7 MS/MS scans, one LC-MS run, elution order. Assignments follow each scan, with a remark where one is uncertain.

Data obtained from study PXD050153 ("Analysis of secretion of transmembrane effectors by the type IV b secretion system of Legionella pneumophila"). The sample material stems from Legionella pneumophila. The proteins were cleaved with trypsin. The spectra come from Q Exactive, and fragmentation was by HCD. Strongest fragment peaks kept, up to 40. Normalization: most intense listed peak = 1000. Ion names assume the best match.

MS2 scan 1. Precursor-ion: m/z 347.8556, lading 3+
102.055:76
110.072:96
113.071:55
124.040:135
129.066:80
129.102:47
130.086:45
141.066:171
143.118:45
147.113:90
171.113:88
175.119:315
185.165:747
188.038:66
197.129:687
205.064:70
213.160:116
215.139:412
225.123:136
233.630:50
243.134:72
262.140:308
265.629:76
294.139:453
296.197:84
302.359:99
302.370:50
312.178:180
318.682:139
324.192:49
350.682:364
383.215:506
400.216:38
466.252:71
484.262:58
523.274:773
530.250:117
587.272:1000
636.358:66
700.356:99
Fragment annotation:
175.12,y1
312.18,y2
383.22,y3
530.25,y4
265.63,y4++
587.27,y5
294.14,y5++
700.36,y6
350.68,y6++
400.22,y7++
243.13,b2
466.25,y4-CH4SO
233.63,y4-CH4SO++
523.27,y5-CH4SO
262.14,y5-CH4SO++
636.36,y6-CH4SO
318.68,y6-CH4SO++
225.12,b2-H2O
324.19,b3-H2O
102.06,a1
215.14,a2
143.12,int. IG-CO
171.11,int. IG
185.17,int. LV-CO
205.06,int. GM[Oxidation]
213.16,int. LV
110.07,H immonium
Proposed sequence: ELVIGM[Oxidation]AHR
P(correct): 99%
Not ruled out: none

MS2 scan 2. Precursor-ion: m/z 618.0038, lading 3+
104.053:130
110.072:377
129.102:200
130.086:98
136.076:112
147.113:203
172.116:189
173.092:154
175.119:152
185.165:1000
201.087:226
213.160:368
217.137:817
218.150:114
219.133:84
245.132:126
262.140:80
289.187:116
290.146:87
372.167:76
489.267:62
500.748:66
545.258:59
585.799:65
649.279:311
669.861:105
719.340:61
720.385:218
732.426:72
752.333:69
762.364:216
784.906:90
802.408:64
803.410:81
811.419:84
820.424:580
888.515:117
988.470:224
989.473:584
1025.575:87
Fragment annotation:
147.11,y1
218.15,y2
289.19,y3
732.43,y8
888.52,y10
1025.58,y11
669.86,y15++
720.39,y16++
784.91,y17++
820.42,y18++
213.16,b2
129.10,y1-H2O
130.09,y1-NH3
811.42,y18-H2O++
185.17,a2
173.09,int. AT
201.09,int. AE
110.07,H immonium
Proposed sequence: VIAETGAGQHGVATATVAAK
P(correct): 99%
Not ruled out: none

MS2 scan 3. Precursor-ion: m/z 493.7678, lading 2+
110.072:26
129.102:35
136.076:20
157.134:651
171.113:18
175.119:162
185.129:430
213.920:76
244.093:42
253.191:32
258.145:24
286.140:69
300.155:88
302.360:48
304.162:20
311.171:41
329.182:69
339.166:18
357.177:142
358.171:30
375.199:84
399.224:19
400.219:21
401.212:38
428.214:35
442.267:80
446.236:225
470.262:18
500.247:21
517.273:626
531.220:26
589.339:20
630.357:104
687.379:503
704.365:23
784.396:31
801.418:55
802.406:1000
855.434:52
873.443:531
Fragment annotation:
175.12,y1
304.16,y2
375.20,y3
446.24,y4
517.27,y5
630.36,y6
687.38,y7
802.41,y8
873.44,y9
185.13,b2
300.16,b3
357.18,b4
470.26,b5
358.17,y3-NH3
500.25,y5-NH3
784.40,y8-H2O
855.43,y9-H2O
339.17,b4-H2O
157.13,a2
329.18,a4
442.27,a5
171.11,int. GL
244.09,int. ADG
286.14,int. DGL
Proposed sequence: IADGLAAAER
P(correct): 99%
Not ruled out: none

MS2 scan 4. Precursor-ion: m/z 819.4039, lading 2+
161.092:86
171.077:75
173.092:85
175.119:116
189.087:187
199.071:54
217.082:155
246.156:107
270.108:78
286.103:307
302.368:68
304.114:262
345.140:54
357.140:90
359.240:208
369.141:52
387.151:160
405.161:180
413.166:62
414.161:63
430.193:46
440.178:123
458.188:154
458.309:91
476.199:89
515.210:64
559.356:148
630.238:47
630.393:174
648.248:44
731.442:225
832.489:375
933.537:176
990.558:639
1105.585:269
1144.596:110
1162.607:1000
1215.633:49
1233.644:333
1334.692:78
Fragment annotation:
175.12,y1
246.16,y2
359.24,y3
458.31,y4
559.36,y5
630.39,y6
731.44,y7
832.49,y8
933.54,y9
990.56,y10
1105.59,y11
1162.61,y12
1233.64,y13
1334.69,y14
189.09,b2
304.11,b3
405.16,b4
476.20,b5
648.25,b7
1144.60,y12-H2O
1215.63,y13-H2O
171.08,b2-H2O
286.10,b3-H2O
387.15,b4-H2O
458.19,b5-H2O
515.21,b6-H2O
630.24,b7-H2O
161.09,a2
173.09,int. TA
199.07,int. DT-H2O
217.08,int. DT
345.14,int. DTAG
Proposed sequence: TSDTAGDGTTTATVLAR
P(correct): 99%
Not ruled out: none

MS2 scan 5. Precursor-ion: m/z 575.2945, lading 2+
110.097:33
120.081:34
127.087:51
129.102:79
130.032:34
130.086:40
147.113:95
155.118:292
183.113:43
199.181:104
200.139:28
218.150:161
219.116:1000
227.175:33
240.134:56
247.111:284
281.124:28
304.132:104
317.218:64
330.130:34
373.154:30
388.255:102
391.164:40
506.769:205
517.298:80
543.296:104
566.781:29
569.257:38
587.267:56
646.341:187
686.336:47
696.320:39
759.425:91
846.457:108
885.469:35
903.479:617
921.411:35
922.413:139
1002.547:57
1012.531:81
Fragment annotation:
147.11,y1
388.26,y3
517.30,y4
903.48,y8
1002.55,y9
247.11,b2
129.10,y1-H2O
130.09,y1-NH3
686.34,y6-NH3
885.47,y8-H2O
183.11,b2-CH4SO
219.12,a2
543.30,parent-CH4SO++
566.78,parent-NH3++
Proposed sequence: M[Oxidation]VSLDAELQK
P(correct): 80%
Not ruled out: none

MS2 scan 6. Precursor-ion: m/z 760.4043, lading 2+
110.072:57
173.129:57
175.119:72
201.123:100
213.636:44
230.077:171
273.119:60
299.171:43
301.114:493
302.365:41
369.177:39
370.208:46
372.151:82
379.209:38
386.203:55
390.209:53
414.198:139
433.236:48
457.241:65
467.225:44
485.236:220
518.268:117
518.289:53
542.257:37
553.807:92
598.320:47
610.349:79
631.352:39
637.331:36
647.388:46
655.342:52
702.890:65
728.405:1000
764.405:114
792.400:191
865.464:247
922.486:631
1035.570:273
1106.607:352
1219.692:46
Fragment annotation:
175.12,y1
390.21,y4
518.27,y6
631.35,y7
728.41,y8
865.46,y9
433.24,y9++
922.49,y10
1035.57,y11
518.29,y11++
1106.61,y12
553.81,y12++
1219.69,y13
610.35,y13++
702.89,y16++
230.08,b3
301.11,b4
414.20,b5
485.24,b6
598.32,b7
655.34,b8
792.40,b9
467.23,b6-H2O
637.33,b8-H2O
273.12,a4
386.20,a5
457.24,a6
764.41,a9
299.17,int. GGAI
379.21,int. ALGH
110.07,H immonium
Proposed sequence: DGGAIALGHPIGASGAR
P(correct): 99%
Not ruled out: none

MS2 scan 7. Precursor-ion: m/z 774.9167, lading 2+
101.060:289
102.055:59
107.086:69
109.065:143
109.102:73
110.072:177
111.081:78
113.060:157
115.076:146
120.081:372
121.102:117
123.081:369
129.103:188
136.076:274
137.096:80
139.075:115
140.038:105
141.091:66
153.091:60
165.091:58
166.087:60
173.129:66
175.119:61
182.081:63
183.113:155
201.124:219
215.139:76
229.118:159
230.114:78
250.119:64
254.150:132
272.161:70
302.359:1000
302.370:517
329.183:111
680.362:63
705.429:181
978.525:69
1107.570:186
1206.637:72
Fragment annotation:
680.36,y6
978.53,y9
1107.57,y10
1206.64,y11
201.12,b2
272.16,b3
129.10,y1-H2O
183.11,b2-H2O
254.15,b3-H2O
173.13,a2
230.11,int. SAA
329.18,int. SAAV
102.06,E immonium
120.08,F immonium
Proposed sequence: ISAAVEANIDLFTGK
P(correct): 90%
Not ruled out: none